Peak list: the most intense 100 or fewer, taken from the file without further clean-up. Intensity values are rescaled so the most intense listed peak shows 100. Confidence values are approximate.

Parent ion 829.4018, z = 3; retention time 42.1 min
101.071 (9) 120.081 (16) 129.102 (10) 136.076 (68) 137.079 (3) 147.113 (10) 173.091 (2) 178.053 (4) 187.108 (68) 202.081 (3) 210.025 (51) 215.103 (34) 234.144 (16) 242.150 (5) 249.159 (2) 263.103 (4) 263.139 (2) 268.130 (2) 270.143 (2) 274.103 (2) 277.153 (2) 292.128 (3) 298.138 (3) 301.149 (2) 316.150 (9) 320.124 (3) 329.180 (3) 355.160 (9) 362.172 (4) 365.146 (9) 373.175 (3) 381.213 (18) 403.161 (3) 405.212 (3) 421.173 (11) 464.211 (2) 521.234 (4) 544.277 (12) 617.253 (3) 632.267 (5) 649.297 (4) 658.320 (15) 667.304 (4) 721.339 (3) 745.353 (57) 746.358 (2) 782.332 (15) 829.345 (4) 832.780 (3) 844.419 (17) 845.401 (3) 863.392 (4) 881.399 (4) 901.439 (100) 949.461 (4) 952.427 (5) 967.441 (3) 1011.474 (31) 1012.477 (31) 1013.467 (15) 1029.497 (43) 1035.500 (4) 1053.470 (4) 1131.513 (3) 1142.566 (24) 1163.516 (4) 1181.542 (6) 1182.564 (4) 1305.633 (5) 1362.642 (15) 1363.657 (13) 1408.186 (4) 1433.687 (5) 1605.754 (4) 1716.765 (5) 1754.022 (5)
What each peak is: [(147.113, "y1"), (234.144, "y2"), (381.213, "y3"), (544.277, "y4"), (658.320, "y5"), (745.353, "y6"), (844.419, "y7"), (901.439, "y8"), (1029.497, "y9"), (1142.566, "y10"), (1305.633, "y11"), (1362.642, "y12"), (1433.687, "y13"), (215.103, "b2"), (316.150, "b3"), (373.175, "b4"), (782.332, "b7"), (881.399, "b8"), (952.427, "b9"), (1053.470, "b10"), (1181.542, "b12"), (129.102, "y1-H2O"), (1011.474, "y9-H2O"), (298.138, "b3-H2O"), (355.160, "b4-H2O"), (617.253, "b6-H2O"), (863.392, "b8-H2O"), (1163.516, "b12-H2O"), (187.108, "a2"), (173.091, "internal-AT"), (202.081, "internal-SN"), (242.150, "internal-LQ"), (249.159, "internal-YL-CO"), (263.103, "internal-FD"), (277.153, "internal-YL"), (292.128, "internal-AGY"), (301.149, "internal-VSN"), (320.124, "internal-GFD"), (362.172, "internal-DFV"), (365.146, "internal-SNY"), (405.212, "internal-YLQ"), (421.173, "internal-TGFD"), (464.211, "internal-VSNY"), (101.071, "imm Q"), (120.081, "imm F"), (136.076, "imm Y"), (137.079, "imm Y isotope"), (746.358, "y6 isotope"), (1012.477, "y9-H2O isotope"), (1363.657, "y12 isotope")]
Top hit: DVTGFDFVATAGYLQGVSNYFSK - high, 99%
Elemental formula: C115H164N26O36
Calculated monoisotopic mass: 2485.1802 Da
Precursor error: +1.4 ppm

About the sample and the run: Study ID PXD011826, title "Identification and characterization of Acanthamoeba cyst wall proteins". The sample was taken from Acanthamoeba castellanii str. Neff. The sample: strain: Neff; material: purified mature cyst walls. Digestion: trypsin.